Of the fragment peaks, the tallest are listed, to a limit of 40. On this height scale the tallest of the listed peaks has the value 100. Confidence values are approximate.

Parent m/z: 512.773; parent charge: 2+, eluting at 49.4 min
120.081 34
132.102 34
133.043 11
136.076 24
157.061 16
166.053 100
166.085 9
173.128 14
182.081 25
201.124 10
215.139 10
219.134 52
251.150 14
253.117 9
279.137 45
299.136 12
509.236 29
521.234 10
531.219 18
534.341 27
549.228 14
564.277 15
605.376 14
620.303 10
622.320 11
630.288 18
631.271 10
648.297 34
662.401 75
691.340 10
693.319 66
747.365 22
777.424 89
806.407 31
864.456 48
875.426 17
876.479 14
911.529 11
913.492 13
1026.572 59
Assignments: 132.102 = y1; 219.134 = y2; 251.150 = b2; 564.277 = b5; 693.319 = b6; 806.407 = b7; 201.124 = y2-H2O; 875.426 = b8-H2O
Putative peptide: HLSPEEISL
Match confidence: probable
Molecular formula: C45H73N11O16 | Bonds covered: 5 of 8 | Observed mass: 1023.531 Da | Residues whose order the peaks leave open: H1-L2, S3-E5
Probably mixed in: SPNSYVVIM[Oxidation], 2+, precursor 513.25. Ions: 166.053 = y1; 279.137 = y2; 299.136 = b3; 549.228 = b5; 648.297 = b6; 747.365 = b7

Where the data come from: Sample source (organism): Homo sapiens. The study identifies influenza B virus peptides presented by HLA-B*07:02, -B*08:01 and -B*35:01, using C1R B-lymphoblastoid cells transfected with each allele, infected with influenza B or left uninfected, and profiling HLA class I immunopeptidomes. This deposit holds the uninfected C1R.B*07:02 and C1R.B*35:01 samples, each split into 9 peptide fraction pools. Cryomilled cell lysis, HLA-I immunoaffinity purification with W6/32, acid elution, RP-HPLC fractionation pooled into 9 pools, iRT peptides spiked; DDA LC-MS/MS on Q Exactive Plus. Sample conditions: strain: C1R.B*35:01; material: B-lymphoblastoid cells; genotype: transfected with HLA-B*35:01; treatment: uninfected; extract: HLA class I peptides immunopurified with W6/32 antibody; fraction: pool 2. The analysis was done without digesting the sample with a protease.